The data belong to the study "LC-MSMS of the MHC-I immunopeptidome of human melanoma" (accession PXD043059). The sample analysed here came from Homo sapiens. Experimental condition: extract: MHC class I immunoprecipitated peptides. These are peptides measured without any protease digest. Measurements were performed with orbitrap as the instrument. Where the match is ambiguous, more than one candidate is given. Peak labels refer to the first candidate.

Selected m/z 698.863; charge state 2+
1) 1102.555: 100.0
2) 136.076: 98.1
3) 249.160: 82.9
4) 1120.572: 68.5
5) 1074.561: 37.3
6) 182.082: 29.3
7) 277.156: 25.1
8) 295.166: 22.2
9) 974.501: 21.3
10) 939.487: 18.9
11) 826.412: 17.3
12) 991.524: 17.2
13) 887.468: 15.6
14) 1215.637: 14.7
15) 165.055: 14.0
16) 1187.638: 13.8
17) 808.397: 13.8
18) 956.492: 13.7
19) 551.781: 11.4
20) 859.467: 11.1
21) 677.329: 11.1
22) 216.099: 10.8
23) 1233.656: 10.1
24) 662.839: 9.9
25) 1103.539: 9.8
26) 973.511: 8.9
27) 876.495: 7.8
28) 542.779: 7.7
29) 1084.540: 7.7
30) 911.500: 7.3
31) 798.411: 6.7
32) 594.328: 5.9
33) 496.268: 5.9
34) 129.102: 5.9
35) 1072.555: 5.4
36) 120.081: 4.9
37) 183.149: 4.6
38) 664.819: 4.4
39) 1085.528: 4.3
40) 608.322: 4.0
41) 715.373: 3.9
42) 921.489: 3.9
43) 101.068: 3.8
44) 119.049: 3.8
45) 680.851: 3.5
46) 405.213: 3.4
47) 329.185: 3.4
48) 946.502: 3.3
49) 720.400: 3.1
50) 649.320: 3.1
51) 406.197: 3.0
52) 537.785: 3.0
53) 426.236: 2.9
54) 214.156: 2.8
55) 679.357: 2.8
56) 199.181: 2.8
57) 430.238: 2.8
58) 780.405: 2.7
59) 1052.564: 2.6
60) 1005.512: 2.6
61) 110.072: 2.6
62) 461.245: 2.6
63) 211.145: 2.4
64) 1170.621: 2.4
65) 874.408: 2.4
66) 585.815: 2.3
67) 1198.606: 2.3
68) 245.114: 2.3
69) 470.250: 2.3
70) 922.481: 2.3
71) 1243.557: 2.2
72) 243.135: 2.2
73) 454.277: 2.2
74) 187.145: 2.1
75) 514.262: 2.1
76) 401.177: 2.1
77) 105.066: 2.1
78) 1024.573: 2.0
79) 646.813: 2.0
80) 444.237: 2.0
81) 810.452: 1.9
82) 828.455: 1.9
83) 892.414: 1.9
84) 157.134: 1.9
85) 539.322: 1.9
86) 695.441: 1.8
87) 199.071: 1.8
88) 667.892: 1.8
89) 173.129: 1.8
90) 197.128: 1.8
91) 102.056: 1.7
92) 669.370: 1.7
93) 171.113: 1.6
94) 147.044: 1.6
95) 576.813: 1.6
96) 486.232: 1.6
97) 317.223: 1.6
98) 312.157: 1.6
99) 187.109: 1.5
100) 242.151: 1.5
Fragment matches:
* 182.082 = y1 +Y
* 295.166 = y2 +L
* 720.400 = y6
* 876.495 = y7 +R
* 991.524 = y8 +D
* 496.268 = y8²⁺
* 1120.572 = y9 +E
* 1233.656 = y10 +L
* 277.156 = b2 +YL
* 406.197 = b3 +E
* 677.329 = b5 +DR
* 887.468 = b7 +PL
* 444.237 = b7²⁺
* 974.501 = b8 +S
* 1102.555 = b9 +Q
* 551.781 = b9²⁺
* 1215.637 = b10 +L
* 608.322 = b10²⁺
* 405.213 = y3-H2O
* 859.467 = y7-NH3
* 430.238 = y7-NH3²⁺
* 973.511 = y8-H2O
* 1103.539 = y9-NH3
* 956.492 = b8-H2O
* 1084.540 = b9-H2O
* 1085.528 = b9-NH3
* 542.779 = b9-H2O²⁺
* 1198.606 = b10-NH3
* 249.160 = a2
* 946.502 = a8
* 1074.561 = a9
* 183.149 = int PL-CO
* 211.145 = int PL
* 214.156 = int QL-CO
* 216.099 = int SQ
* 242.151 = int QL
* 243.135 = int LE
* 329.185 = int LSQ
* 401.177 = int EDR
* 426.236 = int PLSQ
* 454.277 = int RPLS
* 514.262 = int LEDR
* 539.322 = int PLSQL
* 102.056 = E immonium
* 136.076 = Y immonium
Proposed sequence: YLEDRPLSQLY, probability 0.99
Modifications: none
Formula: C64H97N15O20
Matched intensity: 76%
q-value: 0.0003
Species: Homo sapiens
Precursor neutral mass: 1395.711 Da